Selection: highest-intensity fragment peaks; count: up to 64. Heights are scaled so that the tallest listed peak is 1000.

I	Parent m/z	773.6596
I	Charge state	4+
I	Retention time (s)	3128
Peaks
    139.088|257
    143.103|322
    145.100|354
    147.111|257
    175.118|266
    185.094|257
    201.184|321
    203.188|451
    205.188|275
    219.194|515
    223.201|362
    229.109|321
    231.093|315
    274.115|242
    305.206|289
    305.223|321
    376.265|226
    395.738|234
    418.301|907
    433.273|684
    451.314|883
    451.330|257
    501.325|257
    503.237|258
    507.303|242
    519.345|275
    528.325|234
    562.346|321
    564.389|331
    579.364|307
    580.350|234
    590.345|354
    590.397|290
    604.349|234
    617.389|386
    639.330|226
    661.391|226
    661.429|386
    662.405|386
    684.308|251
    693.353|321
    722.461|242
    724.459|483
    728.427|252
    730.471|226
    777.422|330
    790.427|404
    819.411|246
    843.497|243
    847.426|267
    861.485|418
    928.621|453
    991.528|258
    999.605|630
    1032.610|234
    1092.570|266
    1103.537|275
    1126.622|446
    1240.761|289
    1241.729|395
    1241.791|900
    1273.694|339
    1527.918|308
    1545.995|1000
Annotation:
- y1 +K[iTRAQ8plex], 451.314
- y7, 1126.622
- y8 +F, 1273.694
- b1 +[iTRAQ8plex]-I, 418.301
- b2 +T, 519.345
- b3 +A, 590.397
- b4 +A, 661.429
- b6 +EA, 861.485
- b8 +C[Carbamidomethyl]A, 1092.570
- y2-NH3, 562.346
- y15-H2O²⁺, 991.528
- b2-H2O, 501.325
- b6-H2O, 843.497
Peptide: [iTRAQ8plex]-ITAAEAC[Carbamidomethyl]AQGLVTEVFPDSTFQK[iTRAQ8plex]
Estimated probability: 90%
Modifications: an iTRAQ 8-plex tag on the N-terminus, carbamidomethylation on C7 and an iTRAQ 8-plex tag on K23
Chemical formula: C123[13C]14H219N33[15N]2O43S
Calculated monoisotopic mass: 3090.6157 Da
Precursor mass error: -2.1 ppm
Share of listed intensity explained: 23%
Backbone bonds with an ion: 9 of 22
Protein's organism: Felis catus
Neutral mass: 3090.609 Da
Stretches of unproven order: E5-A6, C7-A8, Q9-V15, P17-Q22

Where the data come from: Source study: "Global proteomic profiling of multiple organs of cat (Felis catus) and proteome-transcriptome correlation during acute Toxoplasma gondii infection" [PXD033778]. Organism: Felis catus. Sample details: time: 7 days post-infection. Digested with trypsin. The experiment used TripleTOF 5600 as its mass spectrometer.